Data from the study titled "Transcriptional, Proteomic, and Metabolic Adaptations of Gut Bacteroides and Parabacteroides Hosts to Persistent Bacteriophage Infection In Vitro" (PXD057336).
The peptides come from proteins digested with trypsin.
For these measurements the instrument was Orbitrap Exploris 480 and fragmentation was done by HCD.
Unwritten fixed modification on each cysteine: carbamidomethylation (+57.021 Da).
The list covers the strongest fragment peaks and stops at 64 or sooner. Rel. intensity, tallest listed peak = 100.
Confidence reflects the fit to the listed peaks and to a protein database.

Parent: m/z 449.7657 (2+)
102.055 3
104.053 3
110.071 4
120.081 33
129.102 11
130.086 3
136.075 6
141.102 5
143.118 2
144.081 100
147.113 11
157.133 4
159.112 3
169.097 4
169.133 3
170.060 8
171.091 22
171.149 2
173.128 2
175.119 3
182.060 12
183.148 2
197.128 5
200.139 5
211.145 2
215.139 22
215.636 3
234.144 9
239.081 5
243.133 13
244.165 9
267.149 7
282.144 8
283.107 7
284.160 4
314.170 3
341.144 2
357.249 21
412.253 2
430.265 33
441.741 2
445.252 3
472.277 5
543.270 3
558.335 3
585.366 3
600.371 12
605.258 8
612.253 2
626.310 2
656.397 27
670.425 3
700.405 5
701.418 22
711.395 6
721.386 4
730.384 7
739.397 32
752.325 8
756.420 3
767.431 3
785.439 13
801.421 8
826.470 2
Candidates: {"LEAIDPLK": 0.99}
Mods: none
Elemental formula: C41H71N9O13
Precursor mass error: -0.3 ppm
Intensity explained: 23%
Cleavages seen: 6 of 7
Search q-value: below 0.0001
Precursor neutral mass: 897.517 Da
Residues the ladder does not order: P6-L7
Assigned peaks: y6 = 656.397, a2 = 215.139, y3 = 357.249, b2 = 243.133, y7 = 785.439, y1 = 147.113, y1-H2O = 129.102, y4 = 472.277, y1-NH3 = 130.086, immonium E = 102.055, y5 = 585.366, b3 = 314.170, y7-H2O = 767.431